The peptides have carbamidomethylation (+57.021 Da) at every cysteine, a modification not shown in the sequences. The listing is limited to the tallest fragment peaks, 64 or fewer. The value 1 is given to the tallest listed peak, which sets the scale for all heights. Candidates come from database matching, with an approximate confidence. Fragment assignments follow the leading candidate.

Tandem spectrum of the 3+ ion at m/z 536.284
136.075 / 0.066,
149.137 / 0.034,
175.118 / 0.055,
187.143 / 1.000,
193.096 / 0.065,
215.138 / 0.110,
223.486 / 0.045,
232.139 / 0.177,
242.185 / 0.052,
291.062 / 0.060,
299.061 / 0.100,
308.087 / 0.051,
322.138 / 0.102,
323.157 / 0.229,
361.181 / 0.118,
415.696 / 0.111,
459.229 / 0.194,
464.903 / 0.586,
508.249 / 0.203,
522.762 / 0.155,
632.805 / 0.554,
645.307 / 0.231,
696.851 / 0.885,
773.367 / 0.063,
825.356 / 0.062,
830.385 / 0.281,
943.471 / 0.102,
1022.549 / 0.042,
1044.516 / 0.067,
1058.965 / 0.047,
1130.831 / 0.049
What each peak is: 175.118 -> y1 +R, 232.139 -> y2 +G, 361.181 -> y3 +E, 508.249 -> y4 +F, 645.307 -> y5 +H, 323.157 -> y5^2, 773.367 -> y6 +Q, 830.385 -> y7 +G, 415.696 -> y7^2, 943.471 -> y8 +L, 1044.516 -> y9 +T, 522.762 -> y9^2, 632.805 -> y11^2 +GY, 696.851 -> y12^2 +K, 464.903 -> y12^3, 215.138 -> b2 +TI, 187.143 -> a2, 242.185 -> IK internal, 322.138 -> GYT internal, 136.075 -> immonium Y
Putative peptide: TIKGYTLGQHFEGR
Certainty: 0.99
Modifications: none
Calculated monoisotopic mass: 1605.8263 Da
Intensity explained: 87%
Backbone bonds with an ion: 11 of 13
Organism: Mycolicibacterium smegmatis
Residues the ladder does not order: T1-I2, G4-Y5

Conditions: Material from Mycolicibacterium smegmatis was analysed. Conditions of this sample: material: cells; genotype: ApeB-FLAG; treatment: anhydrotetracycline induction; dose: 10 ng/mL anhydrotetracycline; time: stationary phase (24 h); medium: Middlebrook 7H9 with 0.2% glycerol and 0.05% Tween 80; extract: anti-FLAG immunoprecipitation eluate. Peptides were generated by digestion with trypsin. The instrument was Orbitrap Fusion Lumos, and the fragmentation method was HCD.